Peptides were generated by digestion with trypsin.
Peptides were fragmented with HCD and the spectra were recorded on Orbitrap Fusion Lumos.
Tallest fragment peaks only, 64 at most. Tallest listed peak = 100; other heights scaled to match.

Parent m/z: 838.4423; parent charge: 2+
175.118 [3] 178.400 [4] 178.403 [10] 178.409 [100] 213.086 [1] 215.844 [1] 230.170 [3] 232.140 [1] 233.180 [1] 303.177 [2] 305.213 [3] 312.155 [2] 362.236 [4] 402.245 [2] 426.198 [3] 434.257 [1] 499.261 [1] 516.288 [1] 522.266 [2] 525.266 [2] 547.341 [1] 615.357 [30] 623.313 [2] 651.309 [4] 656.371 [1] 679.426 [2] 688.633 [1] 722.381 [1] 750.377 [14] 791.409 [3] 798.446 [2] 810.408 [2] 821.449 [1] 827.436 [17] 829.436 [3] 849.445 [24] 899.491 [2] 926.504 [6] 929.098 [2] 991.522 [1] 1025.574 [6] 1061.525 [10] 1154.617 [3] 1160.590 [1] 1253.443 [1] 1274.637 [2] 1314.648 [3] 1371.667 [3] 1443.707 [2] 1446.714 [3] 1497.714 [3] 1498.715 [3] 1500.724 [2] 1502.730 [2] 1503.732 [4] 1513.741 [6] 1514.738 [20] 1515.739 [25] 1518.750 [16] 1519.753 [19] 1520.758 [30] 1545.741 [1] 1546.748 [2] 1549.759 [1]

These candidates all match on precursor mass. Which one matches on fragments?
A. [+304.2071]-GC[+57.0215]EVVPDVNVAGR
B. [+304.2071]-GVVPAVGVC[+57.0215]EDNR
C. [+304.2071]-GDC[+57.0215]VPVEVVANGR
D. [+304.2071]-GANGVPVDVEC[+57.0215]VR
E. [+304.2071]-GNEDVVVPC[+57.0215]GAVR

A - [+304.2071]-GC[+57.0215]EVVPDVNVAGR.

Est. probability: 0.99
Peak annotations:
- 175.118: y(1)
- 232.140: y(2)
- 303.177: y(3)
- 402.245: y(4)
- 516.288: y(5)
- 615.357: y(6)
- 827.436: y(8)
- 926.504: y(9)
- 1025.574: y(10)
- 1154.617: y(11)
- 1314.648: y(12)
- 362.236: b(1)
- 522.266: b(2)
- 651.309: b(3)
- 750.377: b(4)
- 849.445: b(5)
- 1061.525: b(7)
- 1160.590: b(8)
- 1274.637: b(9)
- 499.261: y(5)-NH3
- 810.408: y(8)-NH3
- 623.313: a(3)
- 722.381: a(4)
- 821.449: a(5)
- 829.436: precursor-H2O²⁺
- 312.155: int(VPD)
- 426.198: int(PDVN)
- 525.266: int(PDVNV)
- 305.213: intact tag